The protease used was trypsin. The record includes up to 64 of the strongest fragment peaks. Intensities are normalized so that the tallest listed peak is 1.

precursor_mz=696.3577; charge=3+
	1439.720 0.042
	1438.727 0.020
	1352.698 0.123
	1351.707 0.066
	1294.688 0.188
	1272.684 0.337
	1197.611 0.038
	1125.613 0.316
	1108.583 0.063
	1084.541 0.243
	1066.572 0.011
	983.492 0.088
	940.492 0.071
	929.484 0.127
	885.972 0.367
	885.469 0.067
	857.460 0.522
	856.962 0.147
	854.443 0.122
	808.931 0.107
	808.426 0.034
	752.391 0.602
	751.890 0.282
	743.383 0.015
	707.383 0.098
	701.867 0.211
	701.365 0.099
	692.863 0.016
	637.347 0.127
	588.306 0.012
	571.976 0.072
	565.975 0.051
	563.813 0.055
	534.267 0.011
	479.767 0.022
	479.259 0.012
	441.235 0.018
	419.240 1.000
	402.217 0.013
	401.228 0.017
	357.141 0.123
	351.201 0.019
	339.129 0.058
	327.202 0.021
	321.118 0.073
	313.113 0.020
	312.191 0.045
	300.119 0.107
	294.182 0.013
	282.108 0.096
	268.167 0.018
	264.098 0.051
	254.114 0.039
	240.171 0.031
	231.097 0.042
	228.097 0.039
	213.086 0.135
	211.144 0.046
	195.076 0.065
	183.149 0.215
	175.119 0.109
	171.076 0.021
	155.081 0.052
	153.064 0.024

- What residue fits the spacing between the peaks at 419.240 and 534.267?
  The step is 115.027; aspartate (D) has residue mass 115.027 and matches it.

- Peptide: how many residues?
  19 residues in total.

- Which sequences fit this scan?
  1) [+42.0106]-STSGPITEFPAPGLRDPFR [99%]

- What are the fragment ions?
  y1 = 175.119, y3 = 419.240, y4 = 534.267, y10 = 1125.613, y11 = 1272.684, y12^2 = 701.365, y13^2 = 751.890, y14^2 = 808.426, y15^2 = 856.962, y16^2 = 885.469, b2 = 231.097, y3-18 = 401.228, y3-17 = 402.217, y8-17 = 940.492, y10-17 = 1108.583, y13-17^2 = 743.383, b2-18 = 213.086, b3-18 = 300.119, b4-18 = 357.141, internal-GP = 155.081, internal-PI-28 = 183.149, internal-PI = 211.144, internal-GPI = 268.167, internal-PIT-18 = 294.182, internal-PIT = 312.191, internal-PITE = 441.235, internal-PITEF = 588.306

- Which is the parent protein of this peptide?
  Cupin type-2 domain-containing protein (SMACR_00526, A0A8S9A5J4), residues 2 to 20.